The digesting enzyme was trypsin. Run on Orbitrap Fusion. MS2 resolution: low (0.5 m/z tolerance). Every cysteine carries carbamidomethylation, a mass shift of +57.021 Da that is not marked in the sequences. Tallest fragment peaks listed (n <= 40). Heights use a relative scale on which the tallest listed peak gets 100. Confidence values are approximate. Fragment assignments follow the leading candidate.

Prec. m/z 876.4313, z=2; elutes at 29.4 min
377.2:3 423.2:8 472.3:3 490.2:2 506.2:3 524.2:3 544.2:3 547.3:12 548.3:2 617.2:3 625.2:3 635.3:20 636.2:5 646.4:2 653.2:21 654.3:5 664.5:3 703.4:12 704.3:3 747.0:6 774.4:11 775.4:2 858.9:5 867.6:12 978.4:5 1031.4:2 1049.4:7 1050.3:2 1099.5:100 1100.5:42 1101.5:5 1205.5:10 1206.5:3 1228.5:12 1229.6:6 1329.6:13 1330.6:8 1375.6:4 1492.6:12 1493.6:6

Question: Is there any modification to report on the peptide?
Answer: The answer is no.

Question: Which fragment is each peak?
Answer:
- 377.2: y3
- 423.2: b3
- 472.3: y4-H2O
- 490.2: y4
- 506.2: b4-H2O
- 524.2: b4
- 547.3: y5
- 548.3: y5 isotope
- 625.2: a5
- 635.3: b5-H2O
- 646.4: y6
- 653.2: b5
- 654.3: b5 isotope
- 703.4: y7
- 704.3: y7 isotope
- 747.0: y14(2+)
- 774.4: y8
- 775.4: y8 isotope
- 867.6: parent-H2O(2+)
- 978.4: b8
- 1031.4: b9-H2O
- 1049.4: b9
- 1050.3: b9 isotope
- 1099.5: y11
- 1100.5: y11 isotope
- 1205.5: b11
- 1206.5: b11 isotope
- 1228.5: y12
- 1229.6: y12 isotope
- 1329.6: y13
- 1330.6: y13 isotope
- 1375.6: b13
- 1492.6: y14
- 1493.6: y14 isotope

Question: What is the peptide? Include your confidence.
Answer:
1. CVYTEPEVAGVGLTEK [99%]

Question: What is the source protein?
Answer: Dihydrolipoyl dehydrogenase (lpd, A0A6N2YYR4), residues 342 to 357; it is shared, with other genes numbering 1.

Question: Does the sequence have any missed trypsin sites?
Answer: No, none.

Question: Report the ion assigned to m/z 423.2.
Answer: Peak at m/z 423.2, assigned b3: the first 3 residues (CVY), charge 1+.